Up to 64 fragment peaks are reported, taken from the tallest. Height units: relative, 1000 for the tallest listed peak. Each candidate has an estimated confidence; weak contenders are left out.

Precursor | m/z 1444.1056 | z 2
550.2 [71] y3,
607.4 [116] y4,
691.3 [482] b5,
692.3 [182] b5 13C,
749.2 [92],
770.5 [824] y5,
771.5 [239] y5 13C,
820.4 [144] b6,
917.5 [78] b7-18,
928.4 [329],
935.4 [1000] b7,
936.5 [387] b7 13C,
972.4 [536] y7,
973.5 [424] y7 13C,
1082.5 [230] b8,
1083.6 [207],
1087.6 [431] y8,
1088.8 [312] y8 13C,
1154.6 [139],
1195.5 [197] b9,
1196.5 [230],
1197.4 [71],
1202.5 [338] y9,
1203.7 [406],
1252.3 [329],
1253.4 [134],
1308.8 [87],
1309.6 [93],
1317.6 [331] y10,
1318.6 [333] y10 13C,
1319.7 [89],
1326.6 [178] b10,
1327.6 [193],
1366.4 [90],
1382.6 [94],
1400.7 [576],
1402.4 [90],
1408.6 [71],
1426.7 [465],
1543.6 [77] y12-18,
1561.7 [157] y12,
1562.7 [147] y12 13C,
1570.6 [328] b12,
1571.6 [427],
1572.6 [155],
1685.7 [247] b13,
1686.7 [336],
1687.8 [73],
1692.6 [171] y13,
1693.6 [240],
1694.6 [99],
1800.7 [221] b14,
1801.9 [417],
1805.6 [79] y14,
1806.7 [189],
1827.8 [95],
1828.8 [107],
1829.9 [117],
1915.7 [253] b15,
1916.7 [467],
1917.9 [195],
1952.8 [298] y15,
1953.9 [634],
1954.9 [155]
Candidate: (tmt)-DSGSDEDFLMEDDDDSDYGSSK(tmt)
Estimated confidence: 99%
Modifications: a TMT 6/10/11-plex tag on the N-terminus and a TMT 6/10/11-plex tag on K22
Elemental formula: C112[13C]8H177N25[15N]2O53S
Monoisotopic mass: 2886.1915 Da
Precursor error: +1.8 ppm
Intensity explained: 54%
Bonds covered: 13 of 21
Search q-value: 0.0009
Protein: Nuclear ubiquitous casein and cyclin-dependent kinase substrate 1 (NUCKS1, Q9H1E3)
Species: Homo sapiens
Precursor neutral mass: 2886.197 Da
Stretches of unproven order: D1-D5, E11-D12, S16-D17, S20-K22

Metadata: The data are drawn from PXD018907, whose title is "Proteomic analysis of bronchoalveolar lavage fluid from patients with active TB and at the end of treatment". Taxon: Homo sapiens. Recorded for this sample: material: bronchoalveolar lavage fluid supernatant; mixed groups: active TB pretreatment and end of treatment in one TMT set; extract: albumin and IgG depleted, C18 StageTip fractionated peptides; fraction: fraction 2. Cleavage enzyme: trypsin. Instrument used: Orbitrap Fusion Lumos. Fragmentation used: CID. Fragment masses are of low resolution, good to about 0.5 m/z.